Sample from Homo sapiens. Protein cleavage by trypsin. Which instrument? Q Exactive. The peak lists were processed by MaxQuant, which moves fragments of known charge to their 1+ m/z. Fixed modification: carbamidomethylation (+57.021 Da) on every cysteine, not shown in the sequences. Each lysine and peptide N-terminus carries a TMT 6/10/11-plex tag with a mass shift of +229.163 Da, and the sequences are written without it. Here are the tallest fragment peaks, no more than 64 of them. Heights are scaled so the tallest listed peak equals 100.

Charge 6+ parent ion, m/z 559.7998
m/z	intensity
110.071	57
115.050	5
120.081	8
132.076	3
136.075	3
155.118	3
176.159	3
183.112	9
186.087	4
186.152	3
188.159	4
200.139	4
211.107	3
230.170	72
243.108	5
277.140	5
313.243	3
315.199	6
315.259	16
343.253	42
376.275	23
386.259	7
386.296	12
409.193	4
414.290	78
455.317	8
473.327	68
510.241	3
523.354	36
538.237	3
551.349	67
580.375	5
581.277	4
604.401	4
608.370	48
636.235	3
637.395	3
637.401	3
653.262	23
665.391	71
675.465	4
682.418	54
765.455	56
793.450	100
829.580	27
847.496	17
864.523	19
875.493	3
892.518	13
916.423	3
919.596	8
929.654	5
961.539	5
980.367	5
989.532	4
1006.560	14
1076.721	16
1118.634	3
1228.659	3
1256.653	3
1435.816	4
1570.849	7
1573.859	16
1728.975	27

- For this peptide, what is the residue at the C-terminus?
  Lysine, written K.

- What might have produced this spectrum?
  LAHGGQVNLDM[+15.9949]EDHRDEDFVKPK (0.99)

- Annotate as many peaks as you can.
  H immonium at 110.071; int(GG) at 115.050; F immonium at 120.081; int(GQ) at 186.087; intact tag at 230.170; int(GGQ) at 243.108; a1+ at 315.259; b1+ at 343.253; y1+ at 376.275; a2+ at 386.296; int(DHR) at 409.193; b2+ at 414.290; y2-H2O+ at 455.317; y2+ at 473.327; a3+ at 523.354; int(EDHR) at 538.237; b3+ at 551.349; a4+ at 580.375; int(FVK) at 604.401; b4+ at 608.370; a5+ at 637.395; b5+ at 665.391; a6+ at 765.455; b6+ at 793.450; a7+ at 864.523; b7-NH3+ at 875.493; b7+ at 892.518; y4+ at 929.654; b8-NH3+ at 989.532; b8+ at 1006.560; y5+ at 1076.721; y8+ at 1435.816; y10+ at 1728.975

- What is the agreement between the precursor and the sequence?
  Calculated m/z: 559.7980; error: +3.2 ppm.

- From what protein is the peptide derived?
  NSFL1 cofactor p47 (NSFL1C, Q9UNZ2), residues 225 to 247.